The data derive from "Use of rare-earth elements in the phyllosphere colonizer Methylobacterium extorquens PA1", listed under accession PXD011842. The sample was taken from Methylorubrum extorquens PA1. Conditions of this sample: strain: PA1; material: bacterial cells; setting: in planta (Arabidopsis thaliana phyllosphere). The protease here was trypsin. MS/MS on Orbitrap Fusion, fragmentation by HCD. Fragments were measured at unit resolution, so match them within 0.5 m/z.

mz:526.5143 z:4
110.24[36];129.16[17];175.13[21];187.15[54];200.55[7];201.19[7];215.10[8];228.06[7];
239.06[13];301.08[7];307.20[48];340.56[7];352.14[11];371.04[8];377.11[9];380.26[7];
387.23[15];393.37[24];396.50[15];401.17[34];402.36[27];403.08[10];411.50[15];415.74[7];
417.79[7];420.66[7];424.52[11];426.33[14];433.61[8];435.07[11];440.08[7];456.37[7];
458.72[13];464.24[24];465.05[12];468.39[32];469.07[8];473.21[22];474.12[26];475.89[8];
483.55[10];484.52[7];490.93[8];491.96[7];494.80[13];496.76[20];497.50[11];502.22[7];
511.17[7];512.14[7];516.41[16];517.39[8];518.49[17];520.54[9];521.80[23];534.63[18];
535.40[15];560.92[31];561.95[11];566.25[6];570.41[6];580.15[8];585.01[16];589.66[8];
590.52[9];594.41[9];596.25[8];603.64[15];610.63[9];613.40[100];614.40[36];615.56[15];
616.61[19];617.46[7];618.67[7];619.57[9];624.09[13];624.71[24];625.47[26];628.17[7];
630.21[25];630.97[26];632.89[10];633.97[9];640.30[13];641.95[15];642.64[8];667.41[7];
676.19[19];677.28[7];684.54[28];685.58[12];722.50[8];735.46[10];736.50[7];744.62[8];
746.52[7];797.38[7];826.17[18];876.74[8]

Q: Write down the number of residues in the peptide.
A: Number of residues: 20.

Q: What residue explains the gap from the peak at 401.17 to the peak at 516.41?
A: Between the peaks lies a gap of 115.24, matching aspartate (D), for which the residue mass is 115.03.

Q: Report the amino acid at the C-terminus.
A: Arginine (R)

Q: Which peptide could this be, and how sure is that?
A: TIHTYHTEGAGGGHAPDIIR - 0.99

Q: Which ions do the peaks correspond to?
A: 110.24 imm. H, 175.13 y1, 187.15 a2, 201.19 y3++, 215.10 b2, 307.20 y5++, 352.14 b3, 401.17 y3, 468.39 y9++, 496.76 y10++ or y15+++, 516.41 y4, 560.92 y12++, 585.01 b11++ or y17+++, 613.40 y5, 614.40 y5 13C, 625.47 y13++, 641.95 b13++, 676.19 y14++, 684.54 y6, 685.58 y6 13C, 735.46 b6-H2O or y15-H2O++, 744.62 y15++, 826.17 y16++, 876.74 y17++

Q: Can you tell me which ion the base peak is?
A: m/z 613.40 represents y5, namely the last 5 residues (PDIIR), charge 1+.

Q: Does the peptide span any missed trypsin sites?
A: Count: 0.

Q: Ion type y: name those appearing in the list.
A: y1, y3, y4, y5, y6, y9, y12, y13, y14, y15, y16 and y17.

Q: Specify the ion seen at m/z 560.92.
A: Identity of m/z 560.92: y12++ - the last 12 residues (GAGGGHAPDIIR), charge 2+.